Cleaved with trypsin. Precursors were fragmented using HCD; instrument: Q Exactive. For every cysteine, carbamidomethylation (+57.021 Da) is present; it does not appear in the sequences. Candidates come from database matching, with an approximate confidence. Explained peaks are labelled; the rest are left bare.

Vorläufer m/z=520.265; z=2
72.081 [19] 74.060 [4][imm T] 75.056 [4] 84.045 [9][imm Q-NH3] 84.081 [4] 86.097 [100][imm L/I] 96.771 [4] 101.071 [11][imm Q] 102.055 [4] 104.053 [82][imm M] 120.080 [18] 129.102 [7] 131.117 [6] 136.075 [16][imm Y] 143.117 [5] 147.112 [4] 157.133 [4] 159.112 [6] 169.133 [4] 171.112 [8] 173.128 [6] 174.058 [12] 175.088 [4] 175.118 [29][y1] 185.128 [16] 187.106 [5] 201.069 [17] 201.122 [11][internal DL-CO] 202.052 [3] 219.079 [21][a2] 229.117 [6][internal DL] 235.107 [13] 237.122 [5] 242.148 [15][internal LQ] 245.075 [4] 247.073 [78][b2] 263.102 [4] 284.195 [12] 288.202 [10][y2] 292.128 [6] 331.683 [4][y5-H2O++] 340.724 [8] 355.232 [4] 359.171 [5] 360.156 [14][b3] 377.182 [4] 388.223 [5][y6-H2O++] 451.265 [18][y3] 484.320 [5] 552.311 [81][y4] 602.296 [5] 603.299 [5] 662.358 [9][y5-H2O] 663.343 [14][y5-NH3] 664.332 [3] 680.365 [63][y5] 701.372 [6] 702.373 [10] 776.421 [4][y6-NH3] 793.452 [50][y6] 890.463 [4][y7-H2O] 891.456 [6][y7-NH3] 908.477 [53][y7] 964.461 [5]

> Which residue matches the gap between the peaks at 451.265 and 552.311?
That is a gap of 101.046, so it matches threonine (T) (residue mass 101.048).

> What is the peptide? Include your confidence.
MDLQTYIR (0.99)

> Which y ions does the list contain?
y1, y2, y3, y4, y5, y6 and y7.

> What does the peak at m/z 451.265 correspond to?
m/z 451.265 is labelled y3, which refers to the last 3 residues (YIR), charge 1+.

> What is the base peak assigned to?
The annotation at m/z 86.097 is imm L/I, which stands for the immonium ion of leucine or isoleucine.